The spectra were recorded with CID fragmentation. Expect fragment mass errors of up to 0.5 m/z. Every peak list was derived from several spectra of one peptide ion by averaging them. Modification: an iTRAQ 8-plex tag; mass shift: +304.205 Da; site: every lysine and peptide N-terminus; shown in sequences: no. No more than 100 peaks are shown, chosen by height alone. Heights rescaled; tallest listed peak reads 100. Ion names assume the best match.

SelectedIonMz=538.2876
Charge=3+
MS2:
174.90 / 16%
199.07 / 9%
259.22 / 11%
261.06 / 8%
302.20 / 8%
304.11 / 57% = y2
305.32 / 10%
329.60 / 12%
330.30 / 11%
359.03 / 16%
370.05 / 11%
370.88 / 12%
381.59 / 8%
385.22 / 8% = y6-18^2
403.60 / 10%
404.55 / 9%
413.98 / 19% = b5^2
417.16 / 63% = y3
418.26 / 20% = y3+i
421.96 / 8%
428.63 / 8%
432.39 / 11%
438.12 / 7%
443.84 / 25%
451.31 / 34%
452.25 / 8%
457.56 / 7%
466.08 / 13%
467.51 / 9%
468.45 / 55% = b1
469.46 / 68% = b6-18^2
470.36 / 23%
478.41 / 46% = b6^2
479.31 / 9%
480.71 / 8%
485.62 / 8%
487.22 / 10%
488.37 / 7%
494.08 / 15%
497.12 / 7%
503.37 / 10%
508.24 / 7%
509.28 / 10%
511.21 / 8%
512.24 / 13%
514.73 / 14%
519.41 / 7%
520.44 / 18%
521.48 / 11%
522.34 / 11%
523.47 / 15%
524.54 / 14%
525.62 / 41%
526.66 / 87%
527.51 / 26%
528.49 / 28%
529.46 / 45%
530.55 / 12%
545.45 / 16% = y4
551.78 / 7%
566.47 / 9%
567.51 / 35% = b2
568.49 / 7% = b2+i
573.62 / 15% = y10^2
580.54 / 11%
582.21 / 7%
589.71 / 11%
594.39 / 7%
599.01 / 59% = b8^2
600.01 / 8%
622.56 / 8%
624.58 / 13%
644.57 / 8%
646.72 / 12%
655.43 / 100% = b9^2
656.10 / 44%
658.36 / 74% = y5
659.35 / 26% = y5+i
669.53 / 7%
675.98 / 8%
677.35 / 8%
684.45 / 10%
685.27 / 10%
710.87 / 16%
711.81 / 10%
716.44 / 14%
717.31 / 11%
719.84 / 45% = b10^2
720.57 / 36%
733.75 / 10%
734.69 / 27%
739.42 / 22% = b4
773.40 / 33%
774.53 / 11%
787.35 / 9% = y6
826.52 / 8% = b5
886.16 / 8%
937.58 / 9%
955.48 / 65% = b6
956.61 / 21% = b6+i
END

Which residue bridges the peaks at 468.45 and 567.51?
They sit 99.06 apart, and that matches valine (V) (residue mass 99.07).

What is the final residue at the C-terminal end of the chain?
Arginine, i.e. R.

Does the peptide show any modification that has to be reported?
No.

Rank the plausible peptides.
YVGDSELQLER
Confidence in the match: very strong, 99%

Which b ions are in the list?
b1, b2, b4, b5, b6, b8, b9 and b10.

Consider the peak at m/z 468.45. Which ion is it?
m/z 468.45 is b1: the first residue (Y), charge 1+.